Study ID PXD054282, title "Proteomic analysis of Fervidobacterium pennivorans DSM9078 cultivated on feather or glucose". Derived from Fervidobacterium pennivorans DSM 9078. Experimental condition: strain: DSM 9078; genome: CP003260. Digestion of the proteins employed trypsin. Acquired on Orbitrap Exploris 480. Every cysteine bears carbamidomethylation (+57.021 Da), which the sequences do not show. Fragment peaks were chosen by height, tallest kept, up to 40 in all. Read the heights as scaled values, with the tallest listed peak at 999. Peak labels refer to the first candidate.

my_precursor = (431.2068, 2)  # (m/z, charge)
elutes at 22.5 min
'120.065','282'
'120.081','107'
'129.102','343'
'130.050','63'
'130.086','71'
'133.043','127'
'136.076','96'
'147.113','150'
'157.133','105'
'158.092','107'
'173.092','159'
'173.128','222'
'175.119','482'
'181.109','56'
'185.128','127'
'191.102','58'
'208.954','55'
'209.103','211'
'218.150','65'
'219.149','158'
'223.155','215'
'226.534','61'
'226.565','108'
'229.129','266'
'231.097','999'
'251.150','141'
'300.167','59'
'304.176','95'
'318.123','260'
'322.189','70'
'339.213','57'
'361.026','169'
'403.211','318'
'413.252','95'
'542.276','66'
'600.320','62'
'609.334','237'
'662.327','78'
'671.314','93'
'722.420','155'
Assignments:
  120.065 y1
  136.076 imm(Y)
  173.092 y2-18
  181.109 a2
  191.102 y2
  209.103 b2
  304.176 b3-18
  322.189 b3
  542.276 b5
  671.314 b6
Match: HALYGEAT (0.99)
Modified residues: none
Elemental formula: C38H56N10O13
Theoretical neutral mass: 860.4028 Da
Intensity explained: 18%
Bonds covered: 5 of 7
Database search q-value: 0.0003
Protein's organism: Fervidobacterium pennivorans
Neutral mass: 860.399 Da
Termini: one end was not made by the enzyme